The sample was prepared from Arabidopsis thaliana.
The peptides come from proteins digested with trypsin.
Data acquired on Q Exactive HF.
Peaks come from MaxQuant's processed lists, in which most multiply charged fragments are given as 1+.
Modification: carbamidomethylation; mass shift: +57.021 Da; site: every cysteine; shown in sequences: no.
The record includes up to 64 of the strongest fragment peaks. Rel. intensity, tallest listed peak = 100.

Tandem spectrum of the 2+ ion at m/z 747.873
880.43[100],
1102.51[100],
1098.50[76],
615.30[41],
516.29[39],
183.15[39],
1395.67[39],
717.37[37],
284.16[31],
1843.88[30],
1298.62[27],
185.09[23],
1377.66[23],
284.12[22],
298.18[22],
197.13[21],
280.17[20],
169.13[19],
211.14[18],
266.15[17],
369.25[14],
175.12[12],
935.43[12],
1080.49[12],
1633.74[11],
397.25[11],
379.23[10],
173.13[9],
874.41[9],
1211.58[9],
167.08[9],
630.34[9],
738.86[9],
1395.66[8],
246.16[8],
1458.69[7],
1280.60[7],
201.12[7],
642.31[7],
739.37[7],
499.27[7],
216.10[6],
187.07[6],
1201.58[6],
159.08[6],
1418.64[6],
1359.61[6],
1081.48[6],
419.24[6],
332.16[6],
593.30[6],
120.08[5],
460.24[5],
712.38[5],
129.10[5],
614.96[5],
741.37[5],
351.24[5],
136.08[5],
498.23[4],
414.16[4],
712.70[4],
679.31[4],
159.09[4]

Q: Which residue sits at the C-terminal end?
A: The residue is arginine (R).

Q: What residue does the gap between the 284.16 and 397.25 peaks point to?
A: Difference 113.09, in line with leucine or isoleucine (L/I) (residue mass 113.08).

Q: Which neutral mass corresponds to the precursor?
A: Neutral mass: 1493.731 Da; formula: (m/z − 1.00728) × 2.

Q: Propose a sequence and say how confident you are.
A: VPSIW(diox)YSNPPFR
ID confidence: good, 90%
Could also be: none in contention

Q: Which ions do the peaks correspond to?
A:
mz,ion
120.08,immonium F
136.08,immonium Y
159.09,immonium W
167.08,int PS-H2O
169.13,a2
173.13,int SI-CO
175.12,y1
185.09,int PS
197.13,b2
201.12,int SI
266.15,b3-H2O
280.17,int PSI-H2O
284.16,b3
298.18,int PSI
332.16,int IW(diox)
369.25,a4
379.23,b4-H2O
397.25,b4
419.24,y3
499.27,y4-NH3
516.29,y4
630.34,y5
679.31,int PSIW(diox)Y
717.37,y6
738.86,prec-H2O^2
880.43,y7
1080.49,y8-H2O
1081.48,y8-NH3
1098.50,y8
1211.58,y9
1280.60,y10-H2O
1298.62,y10
1377.66,y11-H2O
1395.67,y11

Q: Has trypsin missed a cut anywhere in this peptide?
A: No, none.